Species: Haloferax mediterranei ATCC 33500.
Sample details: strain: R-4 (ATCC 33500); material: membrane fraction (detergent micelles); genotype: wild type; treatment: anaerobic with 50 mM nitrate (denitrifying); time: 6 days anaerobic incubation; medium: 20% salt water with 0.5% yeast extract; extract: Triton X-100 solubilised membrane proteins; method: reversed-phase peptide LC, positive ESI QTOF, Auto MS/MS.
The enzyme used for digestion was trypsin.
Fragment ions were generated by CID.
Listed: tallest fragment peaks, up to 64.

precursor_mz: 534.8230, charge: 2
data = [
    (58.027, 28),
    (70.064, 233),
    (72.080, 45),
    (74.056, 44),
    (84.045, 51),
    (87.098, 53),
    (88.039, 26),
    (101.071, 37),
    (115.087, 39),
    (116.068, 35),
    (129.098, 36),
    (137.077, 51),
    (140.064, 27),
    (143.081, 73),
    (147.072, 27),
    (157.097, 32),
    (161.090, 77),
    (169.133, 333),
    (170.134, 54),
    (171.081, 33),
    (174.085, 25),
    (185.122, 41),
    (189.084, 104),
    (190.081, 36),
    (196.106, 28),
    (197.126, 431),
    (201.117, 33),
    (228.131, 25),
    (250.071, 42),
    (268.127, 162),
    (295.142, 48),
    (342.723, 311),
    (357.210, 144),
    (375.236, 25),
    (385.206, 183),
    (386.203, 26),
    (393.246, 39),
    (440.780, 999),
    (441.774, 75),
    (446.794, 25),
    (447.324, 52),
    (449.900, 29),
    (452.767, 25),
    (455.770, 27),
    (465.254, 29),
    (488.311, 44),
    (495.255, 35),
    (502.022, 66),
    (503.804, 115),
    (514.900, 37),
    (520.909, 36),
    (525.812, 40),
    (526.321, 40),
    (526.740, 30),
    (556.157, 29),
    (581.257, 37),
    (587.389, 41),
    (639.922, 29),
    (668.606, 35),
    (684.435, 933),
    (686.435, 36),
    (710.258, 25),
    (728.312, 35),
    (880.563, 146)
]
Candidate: TSPVPVLTVR, 99%
Mods: none | Chemical formula: C48H85N13O14 | Error: -2.3 ppm | Backbone bonds with an ion: 5 of 9 | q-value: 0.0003 | Neutral mass: 1067.631 Da | Order not shown by the fragments: T1-S2, P3-V4, T8-R10
Assigned peaks: 70.064: immonium P, 72.080: immonium V, 161.090: a2, 169.133: internal PV-CO, 189.084: b2, 197.126: internal PV, 268.127: b3-H2O, 342.723: y6 2+, 357.210: a4, 375.236: y3, 385.206: b4, 393.246: internal PVPV, 440.780: y8 2+, 488.311: y4, 525.812: precursor-H2O 2+, 526.321: precursor-NH3 2+, 587.389: y5, 684.435: y6, 880.563: y8